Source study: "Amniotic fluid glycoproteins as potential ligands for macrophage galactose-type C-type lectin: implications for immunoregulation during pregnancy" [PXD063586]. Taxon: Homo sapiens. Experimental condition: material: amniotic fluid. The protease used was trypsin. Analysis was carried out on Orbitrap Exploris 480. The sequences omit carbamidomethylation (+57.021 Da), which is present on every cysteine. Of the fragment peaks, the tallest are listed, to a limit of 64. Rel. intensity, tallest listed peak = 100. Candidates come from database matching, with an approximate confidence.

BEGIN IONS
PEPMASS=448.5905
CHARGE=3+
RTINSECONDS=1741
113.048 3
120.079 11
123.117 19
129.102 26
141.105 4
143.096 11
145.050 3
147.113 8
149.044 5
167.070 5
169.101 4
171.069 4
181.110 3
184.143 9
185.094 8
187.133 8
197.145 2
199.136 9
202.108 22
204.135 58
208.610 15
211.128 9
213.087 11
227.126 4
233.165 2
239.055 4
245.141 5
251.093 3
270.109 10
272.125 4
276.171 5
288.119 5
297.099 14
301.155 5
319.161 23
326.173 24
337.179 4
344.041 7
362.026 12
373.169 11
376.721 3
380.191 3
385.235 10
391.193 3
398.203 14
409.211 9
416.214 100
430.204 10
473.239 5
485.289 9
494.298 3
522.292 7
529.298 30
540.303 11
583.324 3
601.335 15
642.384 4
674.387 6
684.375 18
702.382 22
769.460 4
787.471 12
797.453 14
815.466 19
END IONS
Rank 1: KFPLDTLIPDGK (99%)
Elemental formula: C63H102N14O18 | Share of listed intensity explained: 64% | Cleavages seen: 8 of 11 | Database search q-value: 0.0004 | Protein: Vascular endothelial growth factor receptor 1 (FLT1, P17948) | Protein's organism: Homo sapiens | Residues whose order the peaks leave open: K1-F2, P3-D5
Assigned peaks:
147.113,y_1 +K
204.135,y_2 +G
319.161,y_3 +D
416.214,y_4 +P
208.610,y_4++
529.298,y_5 +I
642.384,y_6 +L
276.171,b_2 +KF
601.335,b_5 +PLD
702.382,b_6 +T
815.466,b_7 +L
129.102,y_1-H2O
301.155,y_3-H2O
398.203,y_4-H2O
583.324,b_5-H2O
684.375,b_6-H2O
797.453,b_7-H2O
674.387,a_6
787.471,a_7
213.087,internal PD
270.109,internal PDG
326.173,internal PLD
473.239,internal FPLD
540.303,internal PLDTL
120.079,Imm-F